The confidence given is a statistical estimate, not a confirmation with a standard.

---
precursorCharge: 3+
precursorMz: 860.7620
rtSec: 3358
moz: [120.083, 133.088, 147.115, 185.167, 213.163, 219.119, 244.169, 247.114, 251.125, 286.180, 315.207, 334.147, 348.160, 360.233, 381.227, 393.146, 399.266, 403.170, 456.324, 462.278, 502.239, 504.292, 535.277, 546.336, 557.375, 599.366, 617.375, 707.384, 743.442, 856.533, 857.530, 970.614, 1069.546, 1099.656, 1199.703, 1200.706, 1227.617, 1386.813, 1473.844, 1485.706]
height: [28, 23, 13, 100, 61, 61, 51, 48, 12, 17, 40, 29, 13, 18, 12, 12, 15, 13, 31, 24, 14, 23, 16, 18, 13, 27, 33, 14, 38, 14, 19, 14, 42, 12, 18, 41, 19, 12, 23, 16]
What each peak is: 147.12 is y1 | 244.17 is y2 | 381.23 is y3 | 1069.55 is y9 | 535.28 is y9++ | 1227.62 is y11 | 1485.71 is y13 | 213.16 is b2 | 360.23 is b3 | 185.17 is a2 | 393.15 is int. DGGY | 120.08 is immonium F
Best candidate: VIFMDGGYIVEEGTPTEVFDHPK - probable
Modifications: none; Chemical formula: C118H174N26O37S; Precursor mass error: +15.0 ppm; Bond coverage: 8 of 22; Order not shown by the fragments: V1-I2, M4-V10, G13-T14, P15-D20
Likely interfering peptide: M(+15.99)VSSVTELIGETPIVK, charge 2, m/z 859.98; its peaks: 247.11 is b2 | 334.15 is b3 | 456.32 is y4 | 557.38 is y5 | 743.44 is y7 | 1199.70 is y11

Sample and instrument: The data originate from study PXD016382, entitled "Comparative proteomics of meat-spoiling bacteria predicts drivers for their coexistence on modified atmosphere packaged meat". Sample conditions: material: bacterial cells; medium: meat simulation medium; time: exponential growth phase. The protease used was trypsin. Precursors were fragmented using HCD; instrument: Q Exactive HF-X.